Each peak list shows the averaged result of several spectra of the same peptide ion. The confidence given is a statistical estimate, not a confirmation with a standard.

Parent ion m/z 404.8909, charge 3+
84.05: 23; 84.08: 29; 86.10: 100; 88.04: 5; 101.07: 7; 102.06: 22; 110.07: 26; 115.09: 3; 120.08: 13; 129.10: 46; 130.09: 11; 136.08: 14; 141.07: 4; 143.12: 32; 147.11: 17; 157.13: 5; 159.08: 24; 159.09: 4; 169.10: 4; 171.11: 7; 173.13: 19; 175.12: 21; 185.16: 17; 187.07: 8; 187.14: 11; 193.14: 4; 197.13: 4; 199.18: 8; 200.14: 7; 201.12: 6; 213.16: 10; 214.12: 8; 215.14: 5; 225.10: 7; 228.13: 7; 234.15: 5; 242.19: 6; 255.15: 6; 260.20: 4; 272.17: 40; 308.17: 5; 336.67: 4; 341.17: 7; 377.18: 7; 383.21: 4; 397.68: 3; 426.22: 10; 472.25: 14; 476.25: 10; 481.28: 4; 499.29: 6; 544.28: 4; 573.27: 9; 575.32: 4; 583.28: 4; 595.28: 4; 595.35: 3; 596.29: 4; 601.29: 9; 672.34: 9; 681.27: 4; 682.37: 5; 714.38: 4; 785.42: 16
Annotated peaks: 175.12 [y1 +R], 272.17 [y2 +P], 472.25 [y4 +AE], 601.29 [y5 +E], 714.38 [y6 +I], 785.42 [y7 +A], 187.07 [b2 +DA], 499.29 [b5 +LKA], 255.15 [y2-NH3], 383.21 [y3-H2O], 583.28 [y5-H2O], 481.28 [b5-H2O], 595.35 [b6-NH3], 88.04 [a1], 159.08 [a2], 84.05 [Imm-E-H2O], 84.08 [Imm-K-NH3], 86.10 [Imm-L/I], 102.06 [Imm-E]
Proposed sequence: DALKAIEAEPR
Confidence: high, 99%
Other candidates: none
Mods: none
Molecular formula: C52H89N15O18
Monoisotopic mass: 1211.6510 Da
Cleavages seen: 7 of 10
Protein: Ribosomal RNA small subunit methyltransferase I (rsmI, P67087)
Location: 154-164
Taxon: Escherichia coli
Residues the ladder does not order: D1-A2, L3-K4, A8-E9

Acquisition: Sample: Escherichia coli. The spectra were recorded with HCD fragmentation.